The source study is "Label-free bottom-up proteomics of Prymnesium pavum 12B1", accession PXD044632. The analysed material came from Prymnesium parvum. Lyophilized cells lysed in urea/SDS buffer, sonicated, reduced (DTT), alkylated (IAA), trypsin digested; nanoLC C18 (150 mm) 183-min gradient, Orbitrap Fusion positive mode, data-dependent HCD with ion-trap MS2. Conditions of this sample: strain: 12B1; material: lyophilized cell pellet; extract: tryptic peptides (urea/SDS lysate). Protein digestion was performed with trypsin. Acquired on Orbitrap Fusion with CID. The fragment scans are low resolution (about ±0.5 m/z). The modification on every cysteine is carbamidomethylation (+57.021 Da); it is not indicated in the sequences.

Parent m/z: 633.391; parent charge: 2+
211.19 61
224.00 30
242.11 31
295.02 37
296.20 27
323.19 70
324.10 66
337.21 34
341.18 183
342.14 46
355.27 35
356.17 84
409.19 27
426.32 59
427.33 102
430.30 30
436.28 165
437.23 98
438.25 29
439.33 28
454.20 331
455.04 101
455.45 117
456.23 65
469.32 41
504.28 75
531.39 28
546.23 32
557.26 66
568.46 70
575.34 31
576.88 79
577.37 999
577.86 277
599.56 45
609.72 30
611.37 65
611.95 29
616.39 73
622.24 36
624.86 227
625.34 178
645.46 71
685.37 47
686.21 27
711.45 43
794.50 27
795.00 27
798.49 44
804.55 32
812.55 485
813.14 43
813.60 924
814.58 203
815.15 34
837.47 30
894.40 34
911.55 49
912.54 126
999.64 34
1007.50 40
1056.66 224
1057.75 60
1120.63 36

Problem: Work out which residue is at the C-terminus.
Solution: K = lysine.

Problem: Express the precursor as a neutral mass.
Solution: Multiplying (m/z − 1.00728) by 2 gives a neutral mass of 1264.767 Da.

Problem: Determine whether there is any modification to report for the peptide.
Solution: Negative.

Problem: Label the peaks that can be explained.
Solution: y4 (430.30) | y5 (531.39) | y8 (812.55) | y9 (911.55) | b2 (211.19) | b5 (454.20) | b7 (622.24) | y2-H2O (242.11) | y3-NH3 (356.17) | y8-H2O (794.50) | b4-H2O (337.21) | b5-H2O (436.28) | a5 (426.32) | precursor-NH3²⁺ (625.34) | b5 13C (455.04)

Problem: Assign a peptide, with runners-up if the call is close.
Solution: {"IPGSVPALTGLIK": "99%"}

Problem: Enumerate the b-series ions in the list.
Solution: b2, b5 and b7.

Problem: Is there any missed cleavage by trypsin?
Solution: Count: 0.